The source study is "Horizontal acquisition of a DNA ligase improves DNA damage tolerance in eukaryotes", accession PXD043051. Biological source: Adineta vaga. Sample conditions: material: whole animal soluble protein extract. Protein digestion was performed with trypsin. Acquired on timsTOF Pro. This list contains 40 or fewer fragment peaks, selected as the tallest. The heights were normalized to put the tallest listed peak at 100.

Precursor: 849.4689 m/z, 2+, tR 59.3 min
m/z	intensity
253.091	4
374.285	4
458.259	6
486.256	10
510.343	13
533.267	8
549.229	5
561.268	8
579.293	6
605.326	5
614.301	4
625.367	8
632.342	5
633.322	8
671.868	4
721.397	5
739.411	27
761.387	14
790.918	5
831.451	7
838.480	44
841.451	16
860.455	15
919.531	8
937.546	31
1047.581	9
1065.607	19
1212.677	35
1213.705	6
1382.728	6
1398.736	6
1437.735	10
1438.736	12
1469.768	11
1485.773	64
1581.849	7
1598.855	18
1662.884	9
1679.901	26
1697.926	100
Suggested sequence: VLSGEFQVVNDHLLK (prob. 99%)
PTMs: none; Error: +5.0 ppm; Cleavages seen: 11 of 14; Measured neutral mass: 1696.923 Da; Order not fixed by the main ion series: G4-E5, H12-L13, L14-K15
What each peak is:
a5: 458.259
b5: 486.256
y4: 510.343
a6: 605.326
y5: 625.367
b6: 633.322
y6-H2O: 721.397
y6: 739.411
b7: 761.387
y7: 838.480
b8: 860.455
y8-H2O: 919.531
y8: 937.546
y9: 1065.607
y10: 1212.677
y12: 1398.736
b13: 1438.736
y13: 1485.773
y14: 1598.855
precursor: 1697.926